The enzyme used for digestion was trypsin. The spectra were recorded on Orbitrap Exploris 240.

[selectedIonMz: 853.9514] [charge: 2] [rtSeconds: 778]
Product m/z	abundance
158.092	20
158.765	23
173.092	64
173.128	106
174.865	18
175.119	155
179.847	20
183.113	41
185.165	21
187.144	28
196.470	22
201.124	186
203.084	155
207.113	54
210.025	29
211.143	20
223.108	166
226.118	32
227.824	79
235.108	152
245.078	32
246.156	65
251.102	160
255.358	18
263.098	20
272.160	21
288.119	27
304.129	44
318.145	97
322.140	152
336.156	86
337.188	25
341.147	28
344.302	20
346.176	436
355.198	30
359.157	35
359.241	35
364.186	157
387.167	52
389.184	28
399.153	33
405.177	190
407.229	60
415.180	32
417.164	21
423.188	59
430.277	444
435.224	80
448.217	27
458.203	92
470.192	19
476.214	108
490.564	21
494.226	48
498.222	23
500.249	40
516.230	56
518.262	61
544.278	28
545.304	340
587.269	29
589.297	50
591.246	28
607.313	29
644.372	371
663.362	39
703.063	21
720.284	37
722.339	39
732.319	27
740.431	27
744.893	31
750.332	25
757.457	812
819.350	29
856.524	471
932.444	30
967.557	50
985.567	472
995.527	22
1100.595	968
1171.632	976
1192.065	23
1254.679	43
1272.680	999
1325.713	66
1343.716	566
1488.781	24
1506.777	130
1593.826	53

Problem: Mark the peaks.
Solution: 175.119 [y1]; 246.156 [y2]; 359.241 [y3]; 430.277 [y4]; 545.304 [y5]; 644.372 [y6]; 757.457 [y7]; 856.524 [y8]; 985.567 [y9]; 1100.595 [y10]; 1171.632 [y11]; 1272.680 [y12]; 1343.716 [y13]; 1506.777 [y14]; 1593.826 [y15]; 201.124 [b2]; 364.186 [b3]; 435.224 [b4]; 607.313 [b6]; 722.339 [b7]; 158.092 [y1-NH3]; 740.431 [y7-NH3]; 967.557 [y9-H2O]; 1254.679 [y12-H2O]; 1325.713 [y13-H2O]; 663.362 [y13-H2O^2+]; 1488.781 [y14-H2O]; 744.893 [y14-H2O^2+]; 183.113 [b2-H2O]; 346.176 [b3-H2O]; 518.262 [b5-H2O]; 589.297 [b6-H2O]; 932.444 [b9-H2O]; 173.128 [a2]; 407.229 [a4]; 173.092 [int(AT)]; 207.113 [int(YA-CO)]; 223.108 [int(SY-CO)]; 235.108 [int(YA)]; 245.078 [int(DE)]; 251.102 [int(SY)]; 288.119 [int(TAD)]; 304.129 [int(SYA-H2O)]; 318.145 [int(YAT-H2O)]; 322.140 [int(SYA)]; 336.156 [int(YAT)]; 359.157 [int(ATAD)]; 415.180 [int(ADEV)]; 417.164 [int(TADE)]; 423.188 [int(SYAT)]

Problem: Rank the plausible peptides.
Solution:
1. ISYATADEVLVDALAR: very strong